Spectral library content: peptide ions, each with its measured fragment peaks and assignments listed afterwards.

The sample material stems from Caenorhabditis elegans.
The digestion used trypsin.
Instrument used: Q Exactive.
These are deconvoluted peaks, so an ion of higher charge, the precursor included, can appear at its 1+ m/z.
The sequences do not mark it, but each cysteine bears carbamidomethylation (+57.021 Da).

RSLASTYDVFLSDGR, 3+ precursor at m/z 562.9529
- (894.431 100) b8
- (694.353 57) y6
- (232.140 52) y2
- (547.285 50) y5
- (434.199 37) y4
- (693.304 36)
- (993.500 24) b9
- (616.342 23) b6
- (159.091 19)
- (598.329 8) b6-H2O
- (793.419 6) y7
- (880.385 5)
- (428.261 5) b4
- (175.119 5) y1
- (686.385 5)
- (279.097 5) int YD
- (879.373 4)
- (1140.564 4) b10
- (258.144 4)
- (429.708 4)
- (233.165 3) int FL-CO
- (571.352 3)
- (358.199 3)
- (158.093 3) y1-NH3
- (357.222 3) b3
- (962.967 3)
- (187.107 3)
- (152.056 3)
- (159.079 2)
- (261.158 2) int FL
- (147.077 2)
- (515.297 2) b5
- (160.243 2)
- (385.256 2)
- (254.864 2)
- (779.408 2) b7
- (189.087 2) int ST
- (636.151 2)
- (786.373 2)
- (994.049 2)
ID confidence: 99%

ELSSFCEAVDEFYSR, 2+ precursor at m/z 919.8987
- (986.458 100) y8
- (1275.526 96) y10
- (1115.504 85) y9
- (816.352 75) y6
- (215.139 61) a2
- (915.420 48) y7
- (1422.592 43) y11
- (701.324 37) y5
- (1596.657 35) y13
- (381.177 33)
- (243.134 32) b2
- (1509.635 30) y12
- (225.122 17) b2-H2O
- (363.168 16)
- (572.286 16) y4
- (174.160 15)
- (425.214 15) y3
- (312.155 12) b3-H2O
- (175.119 12) y1
- (767.330 11)
- (152.056 11)
- (441.215 10)
- (262.149 10) y2
- (361.117 9) int CEA
- (636.777 9)
- (197.128 7)
- (290.081 7) int CE
- (652.200 7)
- (399.188 6) b4-H2O
- (558.213 6)
- (147.128 6)
- (159.141 6)
- (528.242 6)
- (196.369 6)
- (481.320 5)
- (183.704 5)
- (149.632 5)
- (159.153 5)
ID confidence: 99%

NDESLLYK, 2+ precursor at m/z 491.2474
- (310.175 100) y2
- (235.144 85)
- (147.113 76) y1
- (560.278 66)
- (623.371 55) y5
- (423.261 39) y3
- (159.092 33)
- (202.082 30) a2
- (291.133 30)
- (752.420 28) y6
- (184.071 17)
- (230.077 15) b2
- (663.369 14)
- (185.055 14)
- (719.377 13)
- (867.439 12) y7
- (207.113 12)
- (992.700 11)
- (325.065 11)
- (213.051 11) b2-NH3
- (702.352 10)
- (175.119 10)
- (273.120 9)
- (748.339 9)
- (258.144 9)
- (591.317 8)
- (263.140 8)
- (276.155 7)
- (536.347 7) y4
- (159.075 7)
- (141.066 6)
- (389.237 6)
- (474.227 6)
- (754.362 6)
- (783.407 6)
- (915.963 6)
- (798.364 6)
- (420.988 5)
- (555.303 5)
- (152.057 5)
ID confidence: 99%